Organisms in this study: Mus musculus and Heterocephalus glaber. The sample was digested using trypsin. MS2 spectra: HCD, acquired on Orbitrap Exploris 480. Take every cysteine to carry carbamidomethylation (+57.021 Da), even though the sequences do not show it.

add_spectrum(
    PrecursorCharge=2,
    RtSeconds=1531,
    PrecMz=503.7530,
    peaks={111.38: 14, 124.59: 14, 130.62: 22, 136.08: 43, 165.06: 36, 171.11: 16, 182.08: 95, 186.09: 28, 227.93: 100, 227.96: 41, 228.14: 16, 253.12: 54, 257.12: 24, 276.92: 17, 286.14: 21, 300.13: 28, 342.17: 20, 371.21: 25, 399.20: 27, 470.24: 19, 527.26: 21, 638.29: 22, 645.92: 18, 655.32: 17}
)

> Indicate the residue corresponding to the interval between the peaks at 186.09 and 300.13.
The gap is 114.04, which matches asparagine (N), residue mass 114.04.

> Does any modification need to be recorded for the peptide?
No modification to report.

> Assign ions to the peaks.
m/z 182.08: y1 +Y
m/z 253.12: y2 +A
m/z 186.09: b2 +GQ
m/z 300.13: b3 +N
m/z 399.20: b4 +V
m/z 527.26: b5 +Q
m/z 655.32: b6 +Q
m/z 638.29: b6-NH3
m/z 371.21: a4
m/z 171.11: int(VA)
m/z 257.12: int(QQ)
m/z 136.08: Imm-Y

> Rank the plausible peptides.
GQNVQQVAY
P(correct): 0.99

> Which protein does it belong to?
Myosin-6 (GW7_06150, G5ASL9, Heterocephalus glaber), residues 407 to 415.

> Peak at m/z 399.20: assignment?
m/z 399.20 represents b4, namely the first 4 residues (GQNV), charge 1+.